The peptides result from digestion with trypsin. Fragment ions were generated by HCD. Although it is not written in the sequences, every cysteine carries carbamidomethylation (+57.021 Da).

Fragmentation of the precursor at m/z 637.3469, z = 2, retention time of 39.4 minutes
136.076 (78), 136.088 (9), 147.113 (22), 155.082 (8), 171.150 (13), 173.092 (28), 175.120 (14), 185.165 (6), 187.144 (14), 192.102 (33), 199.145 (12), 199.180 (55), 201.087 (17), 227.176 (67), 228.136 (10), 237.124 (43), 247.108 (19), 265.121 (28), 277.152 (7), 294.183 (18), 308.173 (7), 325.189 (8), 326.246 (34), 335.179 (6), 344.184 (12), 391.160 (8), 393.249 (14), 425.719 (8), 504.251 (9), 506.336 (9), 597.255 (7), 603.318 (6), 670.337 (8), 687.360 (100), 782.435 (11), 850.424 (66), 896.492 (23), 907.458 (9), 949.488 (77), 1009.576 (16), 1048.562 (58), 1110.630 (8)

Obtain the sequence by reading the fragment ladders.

Converting the precursor at m/z 637.3469 (2+) to neutral mass gives 1272.679 Da.

Reading from the C-terminal end, the y series starts at water plus a proton (19.018):
y1 147.113: +128.095 = K
y2 294.183: +147.070 = F
y3 393.249: +99.066 = V
y4 506.336: +113.087 = L/I
y? 896.492: +390.156 = a gap of unknown composition
y? 1009.576: +113.084 = L/I
y? 1110.630: +101.054 = T
Difference between MH+ and the last y ion: 163.06 = Y

Sequence with mass gaps: YTL[gap 390.156]LVFK. Leu and Ile weigh the same, so both are written L.

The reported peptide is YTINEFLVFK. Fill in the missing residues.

Gap 390.156 -> NEF (390.154)
Total: 1272.675 Da calculated, 1272.679 Da from the precursor.

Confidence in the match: secure
Assigned peaks:
ion	m/z
imm(Y)	136.08
y1	147.11
a2	237.12
b2-H2O	247.11
b2	265.12
y2-NH3	277.15
y2	294.18
internal NEF	391.16
y3	393.25
internal INEF	504.25
y4	506.34
y7	896.49
y8	1009.58
y9	1110.63
Likely interfering peptide: LLVVYPWTQR (2+, m/z 637.87): y1 175.12, b2 227.18, b3 326.25, y5 687.36, y6 850.42, y7 949.49, y8 1048.56